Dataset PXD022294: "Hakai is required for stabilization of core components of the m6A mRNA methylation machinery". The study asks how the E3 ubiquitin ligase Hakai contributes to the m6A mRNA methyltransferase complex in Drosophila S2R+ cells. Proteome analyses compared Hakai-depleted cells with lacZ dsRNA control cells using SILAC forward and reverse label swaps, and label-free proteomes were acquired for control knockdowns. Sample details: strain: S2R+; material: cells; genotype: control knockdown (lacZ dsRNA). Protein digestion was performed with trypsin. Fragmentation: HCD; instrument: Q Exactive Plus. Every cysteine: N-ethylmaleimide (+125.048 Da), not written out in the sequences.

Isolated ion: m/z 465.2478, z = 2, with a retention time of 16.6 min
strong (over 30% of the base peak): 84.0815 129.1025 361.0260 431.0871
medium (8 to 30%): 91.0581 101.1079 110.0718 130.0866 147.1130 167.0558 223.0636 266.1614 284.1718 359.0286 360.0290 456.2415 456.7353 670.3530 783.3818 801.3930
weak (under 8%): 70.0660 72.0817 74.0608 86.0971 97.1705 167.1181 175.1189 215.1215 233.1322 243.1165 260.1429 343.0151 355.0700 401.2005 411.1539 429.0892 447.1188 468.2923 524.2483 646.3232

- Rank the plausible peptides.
  KMSDAIHK
Estimated confidence: 99%

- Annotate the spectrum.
  84.0815 is K-NH3 immonium, 86.0971 is L/I immonium, 101.1079 is a1, 110.0718 is H immonium, 129.1025 is y1-H2O, 130.0866 is y1-NH3, 147.1130 is y1, 243.1165 is b2-NH3, 260.1429 is b2, 266.1614 is y2-H2O, 284.1718 is y2, 401.2005 is y7++, 456.2415 is prec-H2O++, 456.7353 is prec-NH3++, 468.2923 is y4, 646.3232 is b6, 670.3530 is y6, 783.3818 is b7, 801.3930 is y7